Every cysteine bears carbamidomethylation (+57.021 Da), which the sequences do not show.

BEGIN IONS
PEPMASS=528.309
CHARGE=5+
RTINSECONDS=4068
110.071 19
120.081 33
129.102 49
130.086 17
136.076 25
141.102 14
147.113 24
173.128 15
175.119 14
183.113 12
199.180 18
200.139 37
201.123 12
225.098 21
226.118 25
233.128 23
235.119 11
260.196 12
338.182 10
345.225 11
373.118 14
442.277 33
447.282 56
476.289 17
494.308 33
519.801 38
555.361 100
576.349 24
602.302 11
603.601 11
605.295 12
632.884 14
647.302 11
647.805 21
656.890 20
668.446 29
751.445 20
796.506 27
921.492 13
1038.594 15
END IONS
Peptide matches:
* NISHLDLKPQNILLSSLEKPHLK 90%
Modifications: none
Molecular formula: C119H201N33O34
Calculated monoisotopic mass: 2636.5014 Da
Cleavages seen: 7 of 22
Source protein: Serine/threonine-protein kinase ULK3 (ULK3, Q6PHR2)
Residues: 132-154
Protein's organism: Homo sapiens
Neutral mass: 2636.509 Da
Marked peaks:
H immonium	110.071
y1-H2O	129.102
y1-NH3	130.086
y1	147.113
a2	200.139
y2	260.196
int ISH	338.182
y8++	476.289
y4	494.308
y9++	519.801
y11++	632.884
y6	751.445
y9	1038.594

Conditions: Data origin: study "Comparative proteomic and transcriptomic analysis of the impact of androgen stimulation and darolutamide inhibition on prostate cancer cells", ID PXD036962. The sample material stems from Homo sapiens. Sample details: strain: VCaP; material: prostate cancer cell line. The peptides come from proteins digested with trypsin. MS instrument: Q Exactive Plus | fragmentation: HCD.